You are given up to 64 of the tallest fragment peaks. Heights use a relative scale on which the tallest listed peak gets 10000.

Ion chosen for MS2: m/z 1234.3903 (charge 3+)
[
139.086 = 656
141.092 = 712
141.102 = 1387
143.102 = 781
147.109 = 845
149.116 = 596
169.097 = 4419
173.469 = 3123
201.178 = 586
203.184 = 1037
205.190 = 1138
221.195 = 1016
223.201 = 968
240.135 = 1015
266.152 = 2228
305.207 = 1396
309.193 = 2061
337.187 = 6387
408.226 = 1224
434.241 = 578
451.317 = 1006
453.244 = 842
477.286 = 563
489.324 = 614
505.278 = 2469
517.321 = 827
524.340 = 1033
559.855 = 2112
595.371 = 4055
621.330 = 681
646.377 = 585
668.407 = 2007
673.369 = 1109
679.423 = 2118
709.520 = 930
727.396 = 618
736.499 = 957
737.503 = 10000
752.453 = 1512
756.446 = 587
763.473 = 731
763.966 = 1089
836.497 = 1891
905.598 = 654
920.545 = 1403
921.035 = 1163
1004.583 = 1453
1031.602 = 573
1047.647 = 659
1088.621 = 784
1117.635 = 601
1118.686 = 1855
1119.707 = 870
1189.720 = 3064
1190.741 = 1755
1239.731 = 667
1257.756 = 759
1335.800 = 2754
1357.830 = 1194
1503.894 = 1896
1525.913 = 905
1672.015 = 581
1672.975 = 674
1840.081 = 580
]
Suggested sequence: (itraq8)-K(itraq8)PAAAAAPAPAPAPAPAPAPAPPK(itraq8)EEK(itraq8)
Match confidence: 99%
Next best: none
PTMs: an iTRAQ 8-plex tag on the N-terminus, an iTRAQ 8-plex tag on K1, an iTRAQ 8-plex tag on K24 and an iTRAQ 8-plex tag on K27
Chemical formula: C142[13C]28H278N42[15N]4O44
Calculated mass: 3700.1751 Da
Neutral mass: 3700.149 Da
Order not shown by the fragments: P2-A3, P8-A9, P10-A11, P12-A13, P14-A15, P16-A17, P18-A19, P20-A21, P22-E26
Peaks accounted for: y1 at 451.317 | y6 at 1335.800 | y6++ at 668.407 | y8 at 1503.894 | y8++ at 752.453 | y10 at 1672.015 | y10++ at 836.497 | y12 at 1840.081 | y12++ at 920.545 | y14++ at 1004.583 | y16++ at 1088.621 | b1 at 737.503 | b3 at 905.598 | b5++ at 524.340 | b6++ at 559.855 | b7++ at 595.371 | b9 at 1357.830 | b9++ at 679.423 | b11 at 1525.913 | b11++ at 763.473 | y15-NH3++ at 1031.602 | a1 at 709.520 | int PA-CO at 141.102 | int PA at 169.097 | int PAA at 240.135 | int APAP at 337.187 | int PAPAP at 434.241 | int PAAAAA at 453.244 | int PAPAPA at 505.278

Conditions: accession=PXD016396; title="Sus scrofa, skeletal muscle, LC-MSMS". The sample material stems from Sus scrofa domesticus. Cleavage enzyme: trypsin. Mass spectrometer: Orbitrap Fusion. Fragmentation method: HCD.